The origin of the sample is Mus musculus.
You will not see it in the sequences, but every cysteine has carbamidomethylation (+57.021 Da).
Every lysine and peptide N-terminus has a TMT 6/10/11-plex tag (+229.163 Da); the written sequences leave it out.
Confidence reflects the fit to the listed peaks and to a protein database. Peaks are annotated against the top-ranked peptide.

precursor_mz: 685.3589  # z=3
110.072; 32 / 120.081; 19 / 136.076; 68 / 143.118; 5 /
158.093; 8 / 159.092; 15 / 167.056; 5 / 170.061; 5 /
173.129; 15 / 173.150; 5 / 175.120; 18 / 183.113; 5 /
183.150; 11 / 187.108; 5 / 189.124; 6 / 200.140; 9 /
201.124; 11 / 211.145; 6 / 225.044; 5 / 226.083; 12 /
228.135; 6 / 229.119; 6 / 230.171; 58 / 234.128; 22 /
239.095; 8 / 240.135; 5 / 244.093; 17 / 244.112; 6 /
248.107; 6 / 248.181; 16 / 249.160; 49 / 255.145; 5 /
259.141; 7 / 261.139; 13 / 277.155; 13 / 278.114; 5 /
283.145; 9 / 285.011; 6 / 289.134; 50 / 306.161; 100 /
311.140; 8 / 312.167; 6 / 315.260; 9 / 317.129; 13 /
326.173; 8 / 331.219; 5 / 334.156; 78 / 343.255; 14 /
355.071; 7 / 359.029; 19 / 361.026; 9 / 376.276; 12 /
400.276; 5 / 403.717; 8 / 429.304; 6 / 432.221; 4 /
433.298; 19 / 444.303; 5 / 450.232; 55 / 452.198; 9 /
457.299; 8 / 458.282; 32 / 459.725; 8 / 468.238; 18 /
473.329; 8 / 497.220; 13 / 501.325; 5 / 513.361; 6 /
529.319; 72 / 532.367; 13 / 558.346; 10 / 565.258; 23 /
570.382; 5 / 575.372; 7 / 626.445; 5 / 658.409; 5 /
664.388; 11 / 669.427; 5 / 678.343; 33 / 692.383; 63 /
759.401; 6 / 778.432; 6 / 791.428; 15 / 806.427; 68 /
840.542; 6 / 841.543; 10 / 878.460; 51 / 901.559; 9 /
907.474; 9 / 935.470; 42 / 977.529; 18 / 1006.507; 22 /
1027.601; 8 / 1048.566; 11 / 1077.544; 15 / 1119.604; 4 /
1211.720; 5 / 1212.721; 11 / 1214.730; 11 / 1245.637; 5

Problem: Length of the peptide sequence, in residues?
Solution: It contains 17 residues.

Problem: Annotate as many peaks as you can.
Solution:
m/z 175.120: y_1 +R
m/z 450.232: y_4 +SST
m/z 565.258: y_5 +N[Deamidated]
m/z 678.343: y_6 +L
m/z 791.428: y_7 +I
m/z 878.460: y_8 +S
m/z 977.529: y_9 +V
m/z 1048.566: y_10 +A
m/z 1119.604: y_11 +A
m/z 343.255: b_1 +I
m/z 458.282: b_2 +D
m/z 529.319: b_3 +A
m/z 692.383: b_4 +Y
m/z 806.427: b_5 +N
m/z 935.470: b_6 +E
m/z 1006.507: b_7 +A
m/z 1077.544: b_8 +A
m/z 158.093: y_1-NH3
m/z 259.141: y_2-NH3
m/z 432.221: y_4-H2O
m/z 1245.637: b_10-H2O
m/z 315.260: a_1
m/z 501.325: a_3
m/z 664.388: a_4
m/z 778.432: a_5
m/z 907.474: a_6
m/z 173.129: internal SI-CO
m/z 183.113: internal SI-H2O
m/z 187.108: internal VS
m/z 201.124: internal SI
m/z 226.083: internal NE-H2O
m/z 229.119: internal LN[Deamidated]
m/z 244.093: internal NE
m/z 278.114: internal YN
m/z 136.076: immonium Y
m/z 230.171: tag ion

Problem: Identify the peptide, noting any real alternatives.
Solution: {"IDAYNEAAVSILN[Deamidated]SSTR": "99%"}